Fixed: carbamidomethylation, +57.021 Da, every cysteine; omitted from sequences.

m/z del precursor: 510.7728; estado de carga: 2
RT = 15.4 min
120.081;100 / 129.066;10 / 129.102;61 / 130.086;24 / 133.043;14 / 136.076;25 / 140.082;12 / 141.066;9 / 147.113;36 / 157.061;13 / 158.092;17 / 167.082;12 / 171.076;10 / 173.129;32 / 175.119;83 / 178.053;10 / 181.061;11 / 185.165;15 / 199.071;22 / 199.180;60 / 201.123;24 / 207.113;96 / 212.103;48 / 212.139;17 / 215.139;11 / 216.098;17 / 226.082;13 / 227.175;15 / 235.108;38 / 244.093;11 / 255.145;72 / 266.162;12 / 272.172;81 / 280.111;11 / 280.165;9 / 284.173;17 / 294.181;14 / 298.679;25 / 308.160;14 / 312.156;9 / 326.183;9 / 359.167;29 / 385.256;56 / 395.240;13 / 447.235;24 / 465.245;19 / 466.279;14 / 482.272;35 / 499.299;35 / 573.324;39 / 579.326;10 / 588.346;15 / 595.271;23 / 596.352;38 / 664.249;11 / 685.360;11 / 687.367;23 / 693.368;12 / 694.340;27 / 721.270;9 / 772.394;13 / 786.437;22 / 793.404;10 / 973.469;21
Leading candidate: SFVNPTVEK (likely)
Annotated peaks:
  147.113 y1
  573.324 y5
  687.367 y6
  786.437 y7
  235.108 b2
  129.102 y1-H2O
  130.086 y1-NH3
  207.113 a2
  120.081 imm F

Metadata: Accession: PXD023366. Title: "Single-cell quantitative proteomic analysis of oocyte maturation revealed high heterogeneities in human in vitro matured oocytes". The material is from Homo sapiens. Conditions of this sample: material: oocyte (single cell); time: germinal vesicle stage; treatment: none (immature). Proteins were proteolysed with trypsin. Which instrument and fragmentation? Q Exactive HF and HCD.